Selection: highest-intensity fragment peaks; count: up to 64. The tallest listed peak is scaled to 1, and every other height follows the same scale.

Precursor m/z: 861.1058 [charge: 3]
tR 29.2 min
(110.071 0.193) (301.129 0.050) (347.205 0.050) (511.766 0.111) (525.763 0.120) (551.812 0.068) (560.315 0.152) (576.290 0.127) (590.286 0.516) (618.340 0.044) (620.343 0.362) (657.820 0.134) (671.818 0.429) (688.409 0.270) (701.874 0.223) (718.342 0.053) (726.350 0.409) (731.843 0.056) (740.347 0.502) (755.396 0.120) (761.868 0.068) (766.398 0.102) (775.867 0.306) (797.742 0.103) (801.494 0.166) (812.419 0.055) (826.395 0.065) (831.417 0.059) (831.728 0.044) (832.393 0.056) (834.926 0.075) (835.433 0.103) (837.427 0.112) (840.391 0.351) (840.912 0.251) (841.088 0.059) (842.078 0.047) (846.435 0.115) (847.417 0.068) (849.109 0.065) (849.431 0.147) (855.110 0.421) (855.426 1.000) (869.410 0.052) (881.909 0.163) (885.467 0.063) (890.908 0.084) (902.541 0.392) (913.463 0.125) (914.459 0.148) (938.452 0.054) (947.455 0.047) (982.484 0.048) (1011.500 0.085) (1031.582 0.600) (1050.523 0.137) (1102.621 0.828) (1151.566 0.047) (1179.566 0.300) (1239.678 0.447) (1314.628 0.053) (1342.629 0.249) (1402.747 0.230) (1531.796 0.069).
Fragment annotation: [(347.205, "y3 +RTA"), (560.315, "y5 +NV"), (688.409, "y6 +K"), (801.494, "y7 +I"), (902.541, "y8 +T"), (1031.582, "y9 +E"), (1102.621, "y10 +A"), (551.812, "y10++"), (1239.678, "y11 +H"), (620.343, "y11++"), (1402.747, "y12 +Y"), (701.874, "y12++"), (1531.796, "y13 +E"), (766.398, "y13++"), (834.926, "y14++ +H"), (982.484, "y17++ +HGT"), (618.340, "b5"), (755.396, "b6 +H"), (812.419, "b7 +G"), (913.463, "b8 +T"), (1050.523, "b9 +H"), (525.763, "b9++"), (1179.566, "b10 +E"), (590.286, "b10++"), (1342.629, "b11 +Y"), (671.818, "b11++"), (740.347, "b12++ +H"), (775.867, "b13++ +A"), (840.391, "b14++ +E"), (890.908, "b15++ +T"), (947.455, "b16++ +I"), (1011.500, "b17++ +K"), (731.843, "b12-NH3++"), (881.909, "b15-H2O++"), (938.452, "b16-H2O++"), (885.467, "a8"), (1151.566, "a10"), (1314.628, "a11"), (855.110, "precursor-H2O+++"), (855.426, "precursor-NH3+++"), (301.129, "int(YH)"), (110.071, "immonium H"), (835.433, "y14++ isotope")]
ID: RLNFSHGTHEYHAETIKNVRTA [99%]
Formula: C112H173N37O34
Bonds covered: 14 of 21
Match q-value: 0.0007
Organism: Homo sapiens

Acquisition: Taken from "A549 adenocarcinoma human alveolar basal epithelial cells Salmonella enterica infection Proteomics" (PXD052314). Organisms in this study: Escherichia coli and Homo sapiens. Experimental condition: strain: A549; material: cells. Protease digestion: not performed. Acquired on Orbitrap Exploris 480 with HCD.